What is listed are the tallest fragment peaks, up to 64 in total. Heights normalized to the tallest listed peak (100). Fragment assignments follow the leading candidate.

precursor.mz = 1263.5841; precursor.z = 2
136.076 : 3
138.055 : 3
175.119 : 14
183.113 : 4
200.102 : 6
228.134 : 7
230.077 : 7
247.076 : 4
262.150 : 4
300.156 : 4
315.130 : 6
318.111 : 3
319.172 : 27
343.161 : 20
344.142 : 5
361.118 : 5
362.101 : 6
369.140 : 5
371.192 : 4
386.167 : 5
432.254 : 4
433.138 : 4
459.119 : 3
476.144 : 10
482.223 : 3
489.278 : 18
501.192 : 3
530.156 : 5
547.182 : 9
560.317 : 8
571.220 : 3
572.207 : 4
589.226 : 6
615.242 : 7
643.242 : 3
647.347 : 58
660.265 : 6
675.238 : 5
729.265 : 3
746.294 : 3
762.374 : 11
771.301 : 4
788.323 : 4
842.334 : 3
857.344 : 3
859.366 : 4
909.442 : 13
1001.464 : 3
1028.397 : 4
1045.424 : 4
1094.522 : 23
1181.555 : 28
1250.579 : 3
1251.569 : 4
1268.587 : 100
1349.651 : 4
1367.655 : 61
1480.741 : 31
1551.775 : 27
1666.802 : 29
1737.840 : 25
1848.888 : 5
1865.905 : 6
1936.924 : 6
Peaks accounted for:
y1: 175.119
y2: 262.150
y3: 319.172
y4: 432.254
y5: 489.278
y6: 560.317
y7: 647.347
y8: 762.374
y9: 909.442
y11: 1094.522
y12: 1181.555
y13: 1268.587
y14: 1367.655
y15: 1480.741
y16: 1551.775
y17: 1666.802
y18: 1737.840
y19: 1865.905
b2: 228.134
b3: 343.161
y13-H2O: 1250.579
y13-NH3: 1251.569
y14-H2O: 1349.651
y19-NH3: 1848.888
QA internal: 200.102
ND internal: 230.077
DAL internal: 300.156
QAD internal: 315.130
ADAL internal: 371.192
QADA internal: 386.167
Proposed sequence: INDM[Oxidation]NGQADALVSSGQFDSAGIGSR [almost certain]
Mods: oxidation on M4
Molecular formula: C102H164N32O41S
Calculated monoisotopic mass: 2525.1452 Da
Error: +3.3 ppm
Explained intensity: 79%
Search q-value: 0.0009
Source protein: Spectrin alpha chain isoform X1 (LOC113494614, A0A7E5VKL6)
Residues: 1686-1710
Protein's organism: Trichoplusia ni
Order not fixed by the main ion series: I1-N2, M4-G6, G15-Q16

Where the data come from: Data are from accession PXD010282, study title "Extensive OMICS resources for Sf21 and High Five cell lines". Species listed for the study: Spodoptera frugiperda and Trichoplusia ni. Protein digestion was performed with trypsin. Fragments with a clear isotope pattern were recalculated as singly charged ions.